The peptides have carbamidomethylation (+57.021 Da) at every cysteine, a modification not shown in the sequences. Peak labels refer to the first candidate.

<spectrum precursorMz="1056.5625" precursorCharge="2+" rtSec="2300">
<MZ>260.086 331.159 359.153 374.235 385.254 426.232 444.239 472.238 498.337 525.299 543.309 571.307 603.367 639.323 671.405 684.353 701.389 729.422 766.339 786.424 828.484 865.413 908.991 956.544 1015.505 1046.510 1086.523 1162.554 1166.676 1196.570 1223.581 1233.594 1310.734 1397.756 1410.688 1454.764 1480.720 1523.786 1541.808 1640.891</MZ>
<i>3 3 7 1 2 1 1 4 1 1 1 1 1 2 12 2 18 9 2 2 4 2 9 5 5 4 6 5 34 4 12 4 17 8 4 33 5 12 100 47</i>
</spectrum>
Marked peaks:
mz,ion
385.254,y3
498.337,y4
729.422,y7
828.484,y8
956.544,y9
1166.676,y11
1310.734,y13
1397.756,y14
1541.808,y16
1640.891,y17
260.086,b3
359.153,b4
472.238,b5
571.307,b6
331.159,a4
444.239,a5
543.309,a6
426.232,internal SPIQ
Hits:
- SGDVIVSGSGSPIQVGSSLPIR, secure, 99%
Mods: none | Formula: C90H154N26O32 | Theoretical neutral mass: 2111.1222 Da | Bonds covered: 12 of 21 | From protein: Ribosomal protein L2 C-terminal domain-containing protein (PPAR00522_LOCUS12827, A0A7S0V433) | Protein positions: 188-209 | Order not shown by the fragments: S1-D3, S7-G8, G10-S11, P12-I13, G16-S18, P20-R22

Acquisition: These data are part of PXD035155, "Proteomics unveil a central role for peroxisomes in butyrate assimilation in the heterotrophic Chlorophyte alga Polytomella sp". Source organism: Polytomella sp. SAG 198.80. Recorded for this sample: strain: SAG 198.80; material: cells; medium: HAP medium with acetate (1 gC/L); time: exponential growth phase. Digest: trypsin. Measured on Q Exactive HF.